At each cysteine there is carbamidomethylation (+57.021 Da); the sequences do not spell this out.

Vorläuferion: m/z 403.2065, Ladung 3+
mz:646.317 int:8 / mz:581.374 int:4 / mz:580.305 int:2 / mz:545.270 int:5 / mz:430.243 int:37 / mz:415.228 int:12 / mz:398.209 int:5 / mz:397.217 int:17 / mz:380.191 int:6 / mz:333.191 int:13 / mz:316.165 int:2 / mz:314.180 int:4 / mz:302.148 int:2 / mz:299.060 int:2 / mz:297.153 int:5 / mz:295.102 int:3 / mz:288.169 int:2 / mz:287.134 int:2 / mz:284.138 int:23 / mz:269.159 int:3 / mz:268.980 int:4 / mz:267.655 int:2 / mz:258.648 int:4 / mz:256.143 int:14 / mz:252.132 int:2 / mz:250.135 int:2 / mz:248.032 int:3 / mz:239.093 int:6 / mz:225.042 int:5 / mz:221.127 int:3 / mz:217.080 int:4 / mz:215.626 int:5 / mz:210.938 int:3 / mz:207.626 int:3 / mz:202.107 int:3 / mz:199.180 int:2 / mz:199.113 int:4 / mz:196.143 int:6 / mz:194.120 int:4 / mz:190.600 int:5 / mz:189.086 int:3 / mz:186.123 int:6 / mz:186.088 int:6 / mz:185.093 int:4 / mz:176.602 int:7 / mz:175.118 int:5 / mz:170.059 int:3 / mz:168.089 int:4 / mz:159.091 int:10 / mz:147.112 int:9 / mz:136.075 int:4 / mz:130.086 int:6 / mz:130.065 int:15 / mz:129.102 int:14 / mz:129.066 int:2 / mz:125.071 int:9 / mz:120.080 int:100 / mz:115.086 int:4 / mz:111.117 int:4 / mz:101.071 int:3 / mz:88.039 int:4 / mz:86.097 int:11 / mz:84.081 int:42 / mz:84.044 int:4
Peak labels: y1+ (147.112) | y2+ (333.191) | y3+ (430.243) | y3++ (215.626) | y4+ (545.270) | y5+ (646.317) | b2+ (186.123) | b3+ (314.180) | b4+ (415.228) | y1-H2O+ (129.102) | y1-NH3+ (130.086) | y2-NH3+ (316.165) | b3-NH3+ (297.153) | b4-H2O+ (397.217) | b4-H2O++ (199.113) | GQ internal (186.088) | TD-CO internal (189.086) | TD internal (217.080) | PW-CO internal (256.143) | PW internal (284.138) | GQT internal (287.134) | imm Q-NH3 (84.044) | imm K-NH3 (84.081) | imm D (88.039) | imm Q (101.071) | imm F (120.080) | imm W (159.091)
Candidates, best first:
1. KGQTFTDPWK, 99%
Precursor mass error: -4.7 ppm
Matched intensity: 69%
Bond coverage: 8 of 9
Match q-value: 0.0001
Source protein: Pyruvate:ferredoxin oxidoreductase alpha subunit (porA, A0A0K2G8Q9)
Residues: 14-23
Taxon: Nitrospira moscoviensis

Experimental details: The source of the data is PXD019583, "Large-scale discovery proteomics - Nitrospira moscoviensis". Material from Nitrospira moscoviensis was analysed. Sample conditions: run type: fraction series; strain: M-1; genome: NZ_CP011801.1; material: cells; medium: NOB mineral salts medium with nitrite; setting: membrane bioreactor, steady state; extract: soluble protein fraction, high pH reversed-phase fractionated; fraction: high pH fraction 4. Proteolysis: trypsin. The data come from Q Exactive.